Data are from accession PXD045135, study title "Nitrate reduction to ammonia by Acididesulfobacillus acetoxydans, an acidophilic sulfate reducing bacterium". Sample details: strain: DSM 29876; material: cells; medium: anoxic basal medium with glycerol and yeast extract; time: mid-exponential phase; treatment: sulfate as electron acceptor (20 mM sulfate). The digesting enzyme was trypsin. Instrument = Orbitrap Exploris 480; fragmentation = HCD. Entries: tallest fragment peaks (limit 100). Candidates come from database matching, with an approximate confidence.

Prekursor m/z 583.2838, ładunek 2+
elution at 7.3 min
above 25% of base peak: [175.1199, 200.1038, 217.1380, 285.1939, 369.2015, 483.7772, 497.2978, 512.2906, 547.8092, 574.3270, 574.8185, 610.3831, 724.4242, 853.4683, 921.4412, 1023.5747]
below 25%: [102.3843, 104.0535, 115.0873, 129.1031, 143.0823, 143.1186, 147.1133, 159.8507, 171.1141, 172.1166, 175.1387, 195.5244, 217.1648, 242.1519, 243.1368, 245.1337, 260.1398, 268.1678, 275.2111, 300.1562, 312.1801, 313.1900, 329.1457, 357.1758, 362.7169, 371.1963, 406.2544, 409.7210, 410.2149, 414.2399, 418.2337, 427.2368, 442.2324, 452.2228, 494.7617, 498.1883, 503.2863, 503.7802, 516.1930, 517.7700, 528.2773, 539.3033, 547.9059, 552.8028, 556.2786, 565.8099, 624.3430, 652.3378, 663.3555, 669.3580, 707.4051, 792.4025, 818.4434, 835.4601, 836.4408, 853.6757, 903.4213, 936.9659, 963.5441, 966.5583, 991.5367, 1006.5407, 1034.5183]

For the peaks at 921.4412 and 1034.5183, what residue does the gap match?
Subtraction gives 113.0771, which matches the residue mass of leucine or isoleucine (L/I) (113.0841).

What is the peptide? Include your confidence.
MIEEEQMKK (prob. 99%)

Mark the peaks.
m/z 104.0535: imm(M)
m/z 129.1031: y1-H2O
m/z 147.1133: y1
m/z 217.1380: a2
m/z 245.1337: b2
m/z 275.2111: y2
m/z 406.2544: y3
m/z 452.2228: y7-H2O++
m/z 517.7700: y8++
m/z 663.3555: y5
m/z 792.4025: y6
m/z 903.4213: y7-H2O
m/z 921.4412: y7
m/z 1034.5183: y8
Probable co-eluting peptide: AAGLENLKGHR [z=2] - b2 143.0823, y1 175.1199, b3 200.1038, y2 312.1801, b4 313.1900, y3 369.2015, b5 442.2324, y4 497.2978, b6 556.2786, y5 610.3831, b7 669.3580, y6 724.4242, y7 853.4683, y8 966.5583, b10 991.5367, y9 1023.5747